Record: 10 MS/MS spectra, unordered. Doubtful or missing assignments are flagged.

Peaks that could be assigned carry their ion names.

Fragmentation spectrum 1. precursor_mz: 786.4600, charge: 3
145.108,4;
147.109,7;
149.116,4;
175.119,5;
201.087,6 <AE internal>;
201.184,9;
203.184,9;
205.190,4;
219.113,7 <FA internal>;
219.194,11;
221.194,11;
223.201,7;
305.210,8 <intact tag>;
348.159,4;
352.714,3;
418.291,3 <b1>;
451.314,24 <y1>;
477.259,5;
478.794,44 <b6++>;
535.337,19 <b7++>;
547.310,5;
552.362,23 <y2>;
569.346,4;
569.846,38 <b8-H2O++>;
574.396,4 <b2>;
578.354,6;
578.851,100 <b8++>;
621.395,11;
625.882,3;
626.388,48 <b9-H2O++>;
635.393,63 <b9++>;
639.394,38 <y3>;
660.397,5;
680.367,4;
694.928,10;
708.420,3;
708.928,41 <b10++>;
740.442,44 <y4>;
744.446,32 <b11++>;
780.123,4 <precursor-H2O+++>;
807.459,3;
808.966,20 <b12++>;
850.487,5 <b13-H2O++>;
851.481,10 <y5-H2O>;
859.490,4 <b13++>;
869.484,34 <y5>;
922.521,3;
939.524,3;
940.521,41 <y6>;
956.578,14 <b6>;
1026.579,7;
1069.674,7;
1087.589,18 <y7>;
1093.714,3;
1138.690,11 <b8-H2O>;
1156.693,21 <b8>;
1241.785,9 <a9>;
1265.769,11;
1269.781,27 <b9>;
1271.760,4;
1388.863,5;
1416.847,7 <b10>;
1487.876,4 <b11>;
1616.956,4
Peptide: (itraq8)-LRPAVDISLFAETSTK(itraq8) with an M+1 precursor
Conf.: confident, 99%
Modified residues: an iTRAQ 8-plex tag on the N-terminus and an iTRAQ 8-plex tag on K16; Measured neutral mass: 2356.358 Da (M+1 peak); Order taken from the database: P3-D6

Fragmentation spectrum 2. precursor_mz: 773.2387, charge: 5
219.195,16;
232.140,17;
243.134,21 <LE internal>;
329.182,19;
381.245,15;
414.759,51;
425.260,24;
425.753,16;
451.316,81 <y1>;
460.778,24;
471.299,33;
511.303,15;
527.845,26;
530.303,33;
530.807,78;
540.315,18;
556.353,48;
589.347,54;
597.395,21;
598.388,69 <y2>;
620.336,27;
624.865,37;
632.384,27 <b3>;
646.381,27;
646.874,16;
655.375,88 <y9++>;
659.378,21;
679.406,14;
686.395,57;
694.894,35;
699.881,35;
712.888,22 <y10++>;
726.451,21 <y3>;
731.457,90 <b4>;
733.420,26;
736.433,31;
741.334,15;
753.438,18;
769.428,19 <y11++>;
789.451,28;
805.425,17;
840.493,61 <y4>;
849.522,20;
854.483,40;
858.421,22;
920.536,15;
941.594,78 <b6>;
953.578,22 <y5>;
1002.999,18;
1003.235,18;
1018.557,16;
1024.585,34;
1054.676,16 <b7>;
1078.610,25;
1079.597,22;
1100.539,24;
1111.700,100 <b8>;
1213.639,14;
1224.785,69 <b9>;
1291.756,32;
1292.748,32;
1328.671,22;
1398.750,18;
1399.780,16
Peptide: (itraq8)-LVDVPLIGIPTTDGSLSVLEIDPSTAINQFK(itraq8) with an M+1 precursor
Conf.: fairly confident, 90%
Modified residues: an iTRAQ 8-plex tag on the N-terminus and an iTRAQ 8-plex tag on K31; Measured neutral mass: 3861.157 Da (M+1 peak); Order taken from the database: L1-D3, P5-L6, P10-E20, P23-A26

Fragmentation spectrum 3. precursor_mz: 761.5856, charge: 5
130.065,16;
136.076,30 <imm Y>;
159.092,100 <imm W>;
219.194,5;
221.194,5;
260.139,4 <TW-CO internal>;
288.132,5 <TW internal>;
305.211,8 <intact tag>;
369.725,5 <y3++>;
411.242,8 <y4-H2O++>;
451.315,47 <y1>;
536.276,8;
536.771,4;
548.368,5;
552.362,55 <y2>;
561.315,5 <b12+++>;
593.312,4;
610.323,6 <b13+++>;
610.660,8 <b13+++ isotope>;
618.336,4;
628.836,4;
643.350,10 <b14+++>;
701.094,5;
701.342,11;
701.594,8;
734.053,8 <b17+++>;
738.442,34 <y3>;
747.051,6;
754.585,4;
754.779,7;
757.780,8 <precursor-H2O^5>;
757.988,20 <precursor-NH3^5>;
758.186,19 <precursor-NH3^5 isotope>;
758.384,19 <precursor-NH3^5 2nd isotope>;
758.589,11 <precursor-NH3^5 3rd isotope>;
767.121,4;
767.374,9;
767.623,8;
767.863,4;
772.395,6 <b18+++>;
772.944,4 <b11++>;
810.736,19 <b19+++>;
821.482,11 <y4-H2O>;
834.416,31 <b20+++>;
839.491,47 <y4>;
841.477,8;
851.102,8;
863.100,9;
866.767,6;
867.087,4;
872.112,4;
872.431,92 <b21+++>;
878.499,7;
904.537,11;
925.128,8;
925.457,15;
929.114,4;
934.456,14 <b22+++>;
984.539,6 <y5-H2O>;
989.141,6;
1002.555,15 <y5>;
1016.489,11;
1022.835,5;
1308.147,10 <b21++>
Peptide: (itraq8)-GIWLLRGDTVEHM(ox)VSANDDANWYTWTK(itraq8) with an M+1 precursor
Conf.: leaning, 70%
Other candidates: (itraq8)-GIWLLRGDTVEHM(ox)VSAN(deam)DDANWYTWTK(itraq8) [doubtful, 10%]; (itraq8)-GIWLLRGDTVEHM(ox)VSANDDAN(deam)WYTWTK(itraq8) [doubtful, 10%]; (itraq8)-GIWLLRGDTVEHMVSANDDANW(ox)YTWTK(itraq8) with an M+1 precursor [doubtful, 5%]
Measured neutral mass: 3802.892 Da (M+1 peak)

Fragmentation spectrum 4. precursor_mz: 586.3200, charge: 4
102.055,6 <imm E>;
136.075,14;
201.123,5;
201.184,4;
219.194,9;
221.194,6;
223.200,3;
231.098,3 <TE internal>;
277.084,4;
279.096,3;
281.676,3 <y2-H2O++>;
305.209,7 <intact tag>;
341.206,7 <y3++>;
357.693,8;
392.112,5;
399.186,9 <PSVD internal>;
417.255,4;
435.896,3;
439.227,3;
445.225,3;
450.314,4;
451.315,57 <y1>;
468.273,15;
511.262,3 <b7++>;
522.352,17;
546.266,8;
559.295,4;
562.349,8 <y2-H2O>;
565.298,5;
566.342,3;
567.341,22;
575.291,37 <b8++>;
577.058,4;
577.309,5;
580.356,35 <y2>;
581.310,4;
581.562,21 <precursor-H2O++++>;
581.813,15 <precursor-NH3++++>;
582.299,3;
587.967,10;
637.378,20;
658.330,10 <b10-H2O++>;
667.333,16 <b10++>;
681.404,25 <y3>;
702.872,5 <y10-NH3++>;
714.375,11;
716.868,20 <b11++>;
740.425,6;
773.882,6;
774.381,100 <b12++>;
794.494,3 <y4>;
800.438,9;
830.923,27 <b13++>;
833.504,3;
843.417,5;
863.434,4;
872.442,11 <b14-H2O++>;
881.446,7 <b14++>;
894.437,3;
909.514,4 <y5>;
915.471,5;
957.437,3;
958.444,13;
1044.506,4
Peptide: (itraq8)-TGGEDRTQPSVDLTEK(itraq8) with an M+1 precursor
Conf.: confident, 99%
Modified residues: an iTRAQ 8-plex tag on the N-terminus and an iTRAQ 8-plex tag on K16; Measured neutral mass: 2341.251 Da (M+1 peak); Order taken from the database: T1-T7, P9-S10

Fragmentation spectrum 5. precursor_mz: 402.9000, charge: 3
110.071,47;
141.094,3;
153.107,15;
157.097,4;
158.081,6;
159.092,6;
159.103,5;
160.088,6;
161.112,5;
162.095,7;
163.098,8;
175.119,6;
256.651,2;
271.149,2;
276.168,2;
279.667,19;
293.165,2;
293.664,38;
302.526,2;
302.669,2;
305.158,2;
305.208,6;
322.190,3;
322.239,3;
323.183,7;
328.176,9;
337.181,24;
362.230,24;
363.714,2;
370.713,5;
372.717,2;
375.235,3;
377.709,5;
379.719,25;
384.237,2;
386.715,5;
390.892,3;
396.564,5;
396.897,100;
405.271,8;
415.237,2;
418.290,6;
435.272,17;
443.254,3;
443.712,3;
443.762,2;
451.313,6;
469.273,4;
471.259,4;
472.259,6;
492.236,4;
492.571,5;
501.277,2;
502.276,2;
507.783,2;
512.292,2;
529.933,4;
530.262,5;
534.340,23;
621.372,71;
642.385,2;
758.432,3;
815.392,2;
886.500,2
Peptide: unknown
Measured neutral mass: 1205.678 Da

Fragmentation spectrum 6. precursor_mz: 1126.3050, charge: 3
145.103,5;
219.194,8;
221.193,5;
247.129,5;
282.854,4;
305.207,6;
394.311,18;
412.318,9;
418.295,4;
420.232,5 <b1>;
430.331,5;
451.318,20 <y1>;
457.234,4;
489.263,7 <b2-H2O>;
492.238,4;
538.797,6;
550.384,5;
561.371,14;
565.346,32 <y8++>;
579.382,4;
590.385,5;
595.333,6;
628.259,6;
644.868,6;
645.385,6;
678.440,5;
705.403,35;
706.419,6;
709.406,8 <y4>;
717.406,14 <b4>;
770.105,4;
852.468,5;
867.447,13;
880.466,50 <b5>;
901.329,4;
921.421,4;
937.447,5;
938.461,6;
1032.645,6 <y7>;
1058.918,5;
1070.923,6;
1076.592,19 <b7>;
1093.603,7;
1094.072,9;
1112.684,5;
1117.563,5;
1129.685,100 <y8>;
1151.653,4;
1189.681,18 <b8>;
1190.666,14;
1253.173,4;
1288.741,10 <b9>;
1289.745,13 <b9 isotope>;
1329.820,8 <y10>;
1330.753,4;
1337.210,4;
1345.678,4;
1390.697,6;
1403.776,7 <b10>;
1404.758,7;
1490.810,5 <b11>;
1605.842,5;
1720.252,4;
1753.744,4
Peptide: (itraq8)-DSPLYPVIVDSNETVLSLPPIINGSK(itraq8) with an M+1 precursor
Conf.: fairly confident, 95%
Modified residues: an iTRAQ 8-plex tag on the N-terminus and an iTRAQ 8-plex tag on K26; Measured neutral mass: 3375.893 Da (M+1 peak); Order taken from the database: S2-L4, P6-V7, N12-L16, S17-L18, P20-I22, N23-S25

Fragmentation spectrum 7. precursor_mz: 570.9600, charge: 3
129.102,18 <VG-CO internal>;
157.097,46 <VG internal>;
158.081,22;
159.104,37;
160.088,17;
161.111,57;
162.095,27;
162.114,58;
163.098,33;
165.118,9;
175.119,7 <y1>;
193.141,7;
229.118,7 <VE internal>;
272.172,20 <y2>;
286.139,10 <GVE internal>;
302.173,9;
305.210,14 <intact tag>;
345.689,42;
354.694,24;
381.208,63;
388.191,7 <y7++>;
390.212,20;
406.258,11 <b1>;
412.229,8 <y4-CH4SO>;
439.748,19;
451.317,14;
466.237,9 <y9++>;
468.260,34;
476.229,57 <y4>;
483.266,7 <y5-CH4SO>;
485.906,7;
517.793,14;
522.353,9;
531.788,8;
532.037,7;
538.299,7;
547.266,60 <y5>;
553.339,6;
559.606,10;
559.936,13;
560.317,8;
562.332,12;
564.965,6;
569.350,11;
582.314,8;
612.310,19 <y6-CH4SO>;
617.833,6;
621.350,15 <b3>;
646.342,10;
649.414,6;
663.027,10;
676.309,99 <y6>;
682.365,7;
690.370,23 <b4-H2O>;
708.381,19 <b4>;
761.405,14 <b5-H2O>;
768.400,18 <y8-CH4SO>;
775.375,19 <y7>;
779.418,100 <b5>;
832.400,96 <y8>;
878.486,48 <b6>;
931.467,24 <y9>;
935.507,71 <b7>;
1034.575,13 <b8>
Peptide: (itraq8)-TSQSAVGVEAGM(ox)PR with an M+1 precursor
Conf.: confident, 99%
Modified residues: an iTRAQ 8-plex tag on the N-terminus and oxidation on M12; Measured neutral mass: 1709.858 Da (M+1 peak); Order taken from the database: S2-Q3, G11-M12

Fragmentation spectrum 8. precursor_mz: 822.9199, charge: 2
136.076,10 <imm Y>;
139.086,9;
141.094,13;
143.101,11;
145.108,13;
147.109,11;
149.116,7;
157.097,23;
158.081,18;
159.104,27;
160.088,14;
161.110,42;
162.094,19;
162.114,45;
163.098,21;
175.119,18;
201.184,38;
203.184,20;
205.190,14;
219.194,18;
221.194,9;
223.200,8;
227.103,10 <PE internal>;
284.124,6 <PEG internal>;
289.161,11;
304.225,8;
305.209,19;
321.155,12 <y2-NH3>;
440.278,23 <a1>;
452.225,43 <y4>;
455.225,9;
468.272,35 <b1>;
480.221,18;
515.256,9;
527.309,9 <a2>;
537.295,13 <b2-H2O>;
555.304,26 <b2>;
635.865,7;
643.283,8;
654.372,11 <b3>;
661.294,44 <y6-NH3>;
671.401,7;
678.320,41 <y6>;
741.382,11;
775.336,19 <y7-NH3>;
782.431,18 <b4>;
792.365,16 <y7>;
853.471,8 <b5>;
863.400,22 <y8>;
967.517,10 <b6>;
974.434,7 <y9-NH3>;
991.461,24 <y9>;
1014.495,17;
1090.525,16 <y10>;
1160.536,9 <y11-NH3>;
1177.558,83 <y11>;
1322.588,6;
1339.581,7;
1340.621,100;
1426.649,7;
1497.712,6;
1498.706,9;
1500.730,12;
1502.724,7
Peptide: (itraq8)-YSVQANPEGGRY
Conf.: confident, 99%
Modified residues: an iTRAQ 8-plex tag on the N-terminus; Precursor mass error: +2.6 ppm; Measured neutral mass: 1643.825 Da; Peptide ends: one end was not made by the enzyme; Order taken from the database: P7-E8, G9-Y12

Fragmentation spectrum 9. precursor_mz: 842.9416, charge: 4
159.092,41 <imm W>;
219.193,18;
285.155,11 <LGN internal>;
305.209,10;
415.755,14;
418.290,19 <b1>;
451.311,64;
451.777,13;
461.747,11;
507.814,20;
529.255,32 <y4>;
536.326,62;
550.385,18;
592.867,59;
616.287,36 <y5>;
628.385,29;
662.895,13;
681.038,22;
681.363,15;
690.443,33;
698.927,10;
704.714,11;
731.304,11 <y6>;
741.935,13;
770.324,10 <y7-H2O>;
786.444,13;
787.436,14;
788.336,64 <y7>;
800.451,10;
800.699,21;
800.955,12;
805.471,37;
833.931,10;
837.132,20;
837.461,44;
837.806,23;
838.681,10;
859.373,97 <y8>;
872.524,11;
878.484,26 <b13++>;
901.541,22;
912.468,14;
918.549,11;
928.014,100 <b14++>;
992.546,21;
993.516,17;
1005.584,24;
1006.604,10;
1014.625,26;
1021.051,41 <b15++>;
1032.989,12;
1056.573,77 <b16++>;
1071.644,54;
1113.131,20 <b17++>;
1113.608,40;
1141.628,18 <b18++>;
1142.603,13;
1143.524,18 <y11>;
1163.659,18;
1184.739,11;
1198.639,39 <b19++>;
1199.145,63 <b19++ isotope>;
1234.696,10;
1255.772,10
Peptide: (itraq8)-LLLSPNDDVREQAVWALGNIAGDSPPC(cam)R with an M+1 precursor
Conf.: fairly confident, 90%
Modified residues: an iTRAQ 8-plex tag on the N-terminus and carbamidomethylation on C27; Measured neutral mass: 3367.737 Da (M+1 peak); Order taken from the database: L2-A13, P25-R28

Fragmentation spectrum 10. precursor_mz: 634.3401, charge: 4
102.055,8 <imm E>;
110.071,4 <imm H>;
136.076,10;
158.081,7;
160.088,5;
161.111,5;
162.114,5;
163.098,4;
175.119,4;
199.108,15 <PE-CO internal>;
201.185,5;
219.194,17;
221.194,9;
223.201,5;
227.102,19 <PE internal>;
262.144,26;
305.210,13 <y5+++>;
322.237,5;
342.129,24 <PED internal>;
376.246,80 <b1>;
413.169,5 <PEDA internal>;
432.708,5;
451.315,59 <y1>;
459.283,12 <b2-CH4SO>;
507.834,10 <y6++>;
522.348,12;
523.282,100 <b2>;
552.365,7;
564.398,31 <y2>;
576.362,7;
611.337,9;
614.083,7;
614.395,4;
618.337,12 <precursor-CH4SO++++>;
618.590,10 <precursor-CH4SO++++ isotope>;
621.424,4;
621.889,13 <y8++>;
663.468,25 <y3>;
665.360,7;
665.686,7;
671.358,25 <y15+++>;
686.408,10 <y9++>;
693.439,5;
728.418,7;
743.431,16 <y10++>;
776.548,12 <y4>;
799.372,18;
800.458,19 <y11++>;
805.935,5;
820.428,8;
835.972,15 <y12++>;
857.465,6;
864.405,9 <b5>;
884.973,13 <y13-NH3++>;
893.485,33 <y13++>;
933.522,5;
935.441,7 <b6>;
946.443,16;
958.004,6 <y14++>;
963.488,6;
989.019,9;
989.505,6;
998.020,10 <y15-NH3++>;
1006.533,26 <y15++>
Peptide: (itraq8)-AM(ox)PEDANNELDTHIVLK(itraq8)
Conf.: confident, 99%
Modified residues: an iTRAQ 8-plex tag on the N-terminus, oxidation on M2 and an iTRAQ 8-plex tag on K17; Precursor mass error: +0.2 ppm; Measured neutral mass: 2533.331 Da; Peptide ends: one end was not made by the enzyme; Order taken from the database: L10-D11

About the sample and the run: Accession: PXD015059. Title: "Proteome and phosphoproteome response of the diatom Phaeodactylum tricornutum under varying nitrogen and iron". Biological source: Phaeodactylum tricornutum. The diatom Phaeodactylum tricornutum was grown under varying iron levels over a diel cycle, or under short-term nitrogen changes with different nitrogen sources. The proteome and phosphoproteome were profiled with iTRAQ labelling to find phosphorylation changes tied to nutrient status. Protease used: trypsin. The spectra were recorded on LTQ Orbitrap Velos.